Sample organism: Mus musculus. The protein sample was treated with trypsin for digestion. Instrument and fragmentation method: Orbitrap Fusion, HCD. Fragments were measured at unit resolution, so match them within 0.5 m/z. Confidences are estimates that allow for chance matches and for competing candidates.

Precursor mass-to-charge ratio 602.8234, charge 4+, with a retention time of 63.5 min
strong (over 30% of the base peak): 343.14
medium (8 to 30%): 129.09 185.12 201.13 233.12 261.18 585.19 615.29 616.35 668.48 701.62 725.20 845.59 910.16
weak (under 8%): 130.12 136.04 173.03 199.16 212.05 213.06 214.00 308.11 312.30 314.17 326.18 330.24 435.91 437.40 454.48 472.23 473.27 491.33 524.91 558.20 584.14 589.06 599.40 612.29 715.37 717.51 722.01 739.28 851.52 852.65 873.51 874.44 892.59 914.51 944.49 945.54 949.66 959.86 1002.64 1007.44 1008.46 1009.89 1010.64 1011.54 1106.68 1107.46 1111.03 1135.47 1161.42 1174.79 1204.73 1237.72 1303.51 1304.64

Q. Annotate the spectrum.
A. y1-H2O at 129.09, imm. Y at 136.04, a2 at 233.12, b2 at 261.18, b4 at 491.33, y5 at 615.29, y11^2 at 668.48, b12^2 at 701.62, y12^2 at 725.20, y14^2 at 845.59, y15^2 at 910.16, y8 at 1007.44, y9 at 1135.47

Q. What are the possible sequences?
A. FLETVELQISLKNYDPQKDK
Confidence in the match: high, 99%
Other contenders: none in contention

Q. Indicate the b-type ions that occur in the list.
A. b2, b4 and b12.

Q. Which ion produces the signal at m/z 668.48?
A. The signal at m/z 668.48 is annotated y11^2: the last 11 residues (SLKNYDPQKDK), charge 2+.